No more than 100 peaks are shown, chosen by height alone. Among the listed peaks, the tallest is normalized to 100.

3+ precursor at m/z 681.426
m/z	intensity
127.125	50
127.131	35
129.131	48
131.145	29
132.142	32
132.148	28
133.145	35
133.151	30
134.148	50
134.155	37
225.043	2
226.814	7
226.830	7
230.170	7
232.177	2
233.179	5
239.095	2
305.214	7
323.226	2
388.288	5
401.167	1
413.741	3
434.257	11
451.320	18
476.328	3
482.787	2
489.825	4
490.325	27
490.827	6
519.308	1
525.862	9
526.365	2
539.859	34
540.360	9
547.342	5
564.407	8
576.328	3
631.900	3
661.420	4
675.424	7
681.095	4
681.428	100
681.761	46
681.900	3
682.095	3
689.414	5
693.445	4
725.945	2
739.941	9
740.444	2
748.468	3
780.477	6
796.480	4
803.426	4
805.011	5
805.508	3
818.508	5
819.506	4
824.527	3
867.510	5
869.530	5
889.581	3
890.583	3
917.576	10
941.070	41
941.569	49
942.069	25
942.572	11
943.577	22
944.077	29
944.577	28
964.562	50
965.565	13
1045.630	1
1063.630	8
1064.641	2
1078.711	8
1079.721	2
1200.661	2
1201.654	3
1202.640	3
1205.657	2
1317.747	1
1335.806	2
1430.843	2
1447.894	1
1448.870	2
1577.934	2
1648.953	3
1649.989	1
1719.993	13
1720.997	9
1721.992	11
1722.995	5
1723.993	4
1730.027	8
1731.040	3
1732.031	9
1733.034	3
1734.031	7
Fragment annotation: 451.320 = y(1)+; 564.407 = y(2)+; 693.445 = y(3)+; 780.477 = y(4)+; 867.510 = y(5)+; 964.562 = y(6)+; 482.787 = y(6)++; 1063.630 = y(7)+; 748.468 = y(8)++; 805.011 = y(9)++; 434.257 = b(1)+; 547.342 = b(2)+; 490.325 = b(3)++; 1078.711 = b(4)+; 539.859 = b(4)++; 631.900 = b(6)++; 675.424 = b(7)++; 739.941 = b(8)++; 796.480 = b(9)++; 1045.630 = y(7)-H2O+; 681.428 = p+++; 401.167 = PSSE internal; 305.214 = tag ion; 127.125 = reporter; 127.131 = reporter; 129.131 = reporter; 131.145 = reporter; 132.142 = reporter; 132.148 = reporter; 133.145 = reporter; 133.151 = reporter; 134.148 = reporter; 134.155 = reporter; 490.827 = b(3)++ iso1; 540.360 = b(4)++ iso1; 681.761 = p+++ iso1; 682.095 = p+++ iso2; 740.444 = b(8)++ iso1; 805.508 = y(9)++ iso1; 965.565 = y(6)+ iso1; 1064.641 = y(7)+ iso1; 1079.721 = b(4)+ iso1
ID: (+304.21)-ELK(+304.21)VPSSELK(+304.21) 99%
Elemental formula: C74[13C]21H163N15[15N]6O26
Share of listed intensity explained: 65%
Bond coverage: 9 of 9
Protein match: Phenylalanine--tRNA ligase beta subunit (pheT, Q6MMJ1)
Residues: 189-198

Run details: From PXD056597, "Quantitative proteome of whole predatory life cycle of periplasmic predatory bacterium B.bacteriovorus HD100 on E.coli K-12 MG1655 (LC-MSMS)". Sample source (organism): Bdellovibrio bacteriovorus HD100. Experimental condition: strain: HD100 and K-12 MG1655; material: cell pellet; genotype: wild type; medium: Ca/HEPES buffer. The digest was prepared with trypsin. Spectra from Orbitrap Fusion Lumos.